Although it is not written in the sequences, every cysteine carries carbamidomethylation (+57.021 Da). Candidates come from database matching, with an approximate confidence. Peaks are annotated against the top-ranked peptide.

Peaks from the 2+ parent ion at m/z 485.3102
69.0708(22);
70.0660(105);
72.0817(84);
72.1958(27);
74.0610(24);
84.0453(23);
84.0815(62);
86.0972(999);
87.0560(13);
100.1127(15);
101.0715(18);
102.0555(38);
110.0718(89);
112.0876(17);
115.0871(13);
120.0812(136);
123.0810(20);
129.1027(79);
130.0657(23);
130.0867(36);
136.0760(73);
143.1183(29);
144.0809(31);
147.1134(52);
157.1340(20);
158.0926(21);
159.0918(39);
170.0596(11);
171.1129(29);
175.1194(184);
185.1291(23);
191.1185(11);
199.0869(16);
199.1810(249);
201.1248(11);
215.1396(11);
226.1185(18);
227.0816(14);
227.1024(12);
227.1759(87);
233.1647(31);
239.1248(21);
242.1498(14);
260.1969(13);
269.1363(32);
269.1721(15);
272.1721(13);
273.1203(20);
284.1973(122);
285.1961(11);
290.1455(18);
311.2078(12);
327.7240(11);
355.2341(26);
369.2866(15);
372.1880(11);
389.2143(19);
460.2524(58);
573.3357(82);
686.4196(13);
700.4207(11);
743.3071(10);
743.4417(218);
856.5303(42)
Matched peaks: y1 at 175.1194 | y2 at 290.1455 | y3 at 389.2143 | y4 at 460.2524 | y5 at 573.3357 | y6 at 686.4196 | y7 at 743.4417 | y8 at 856.5303 | b2 at 227.1759 | b3 at 284.1973 | y1-17 at 158.0926 | y2-17 at 273.1203 | y3-17 at 372.1880 | a2 at 199.1810 | internal-LG-28 at 143.1183 | internal-LA-28 at 157.1340 | internal-LG at 171.1129 | internal-LA at 185.1291 | internal-GLLA at 355.2341 | imm(V) at 72.0817 | imm(L/I) at 86.0972 | imm(R-17) at 112.0876
Proposed sequence: ILGLLAVDR
Conf.: almost certain
Mods: none
Elemental formula: C44H80N12O12
Precursor error: +4.1 ppm
Explained intensity: 66%
Cleavages seen: 8 of 8
Species: Nitrospira moscoviensis

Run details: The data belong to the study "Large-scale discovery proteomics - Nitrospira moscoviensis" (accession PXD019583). Taxonomy: Nitrospira moscoviensis. Recorded for this sample: strain: M-1; genome: NZ_CP011801.1; material: cells; medium: NOB mineral salts medium with nitrite; setting: membrane bioreactor, steady state; extract: membrane protein fraction (DDM solubilised). Protease used: trypsin. The data come from Q Exactive.